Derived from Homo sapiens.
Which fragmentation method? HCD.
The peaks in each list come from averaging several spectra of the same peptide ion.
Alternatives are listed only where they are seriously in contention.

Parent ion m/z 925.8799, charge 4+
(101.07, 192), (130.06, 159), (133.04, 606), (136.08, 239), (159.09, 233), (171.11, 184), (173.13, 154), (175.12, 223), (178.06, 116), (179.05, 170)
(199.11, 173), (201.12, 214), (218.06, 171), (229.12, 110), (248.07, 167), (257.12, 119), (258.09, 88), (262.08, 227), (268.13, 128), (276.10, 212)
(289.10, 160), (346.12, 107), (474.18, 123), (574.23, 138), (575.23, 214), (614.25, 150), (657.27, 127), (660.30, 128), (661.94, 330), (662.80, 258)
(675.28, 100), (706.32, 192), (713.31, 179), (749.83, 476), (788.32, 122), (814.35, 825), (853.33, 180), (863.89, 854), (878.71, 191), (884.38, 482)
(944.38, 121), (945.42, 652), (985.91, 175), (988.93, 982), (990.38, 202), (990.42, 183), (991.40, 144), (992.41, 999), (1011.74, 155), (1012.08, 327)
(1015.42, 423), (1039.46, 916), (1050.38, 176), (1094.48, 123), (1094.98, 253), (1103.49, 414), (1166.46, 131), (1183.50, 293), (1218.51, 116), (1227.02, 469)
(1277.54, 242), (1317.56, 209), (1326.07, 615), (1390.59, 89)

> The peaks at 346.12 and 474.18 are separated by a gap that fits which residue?
The two peaks differ by 128.06; this matches glutamine (Q), residue mass 128.06.

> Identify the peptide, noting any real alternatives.
GC(+57.02)QQTC(+57.02)WEPTSC(+57.02)QTSYVESSPC(+57.02)QTSC(+57.02)YRPR 0.99

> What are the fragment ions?
imm Q	101.07
imm C(cam)	133.04
imm Y	136.08
imm W	159.09
int(PT-CO)	171.11
y1	175.12
int(PT)	199.11
int(VE-CO)	201.12
b2	218.06
int(VE)	229.12
int(SC(+57.02))	248.07
int(QQ)	257.12
int(PC(+57.02))	258.09
int(TC(+57.02))	262.08
int(C(+57.02)Q)	289.10
b3	346.12
b4	474.18
int(PTSC(+57.02)Q)	574.23
b5	575.23
y10^2	662.80
int(PTSC(+57.02)QT)	675.28
y11^2	706.32
y12^2	749.83
y13^2	814.35
y14^2	863.89
y22^3	884.38
y15^2	945.42
y16^2	988.93
y17^2	1039.46
b8	1050.38
y18-H2O^2	1094.48
y18-NH3^2	1094.98
y18^2	1103.49
y19^2	1183.50
y20-NH3^2	1218.51
y20^2	1227.02
y21^2	1277.54
y22-NH3^2	1317.56
y22^2	1326.07
y23^2	1390.59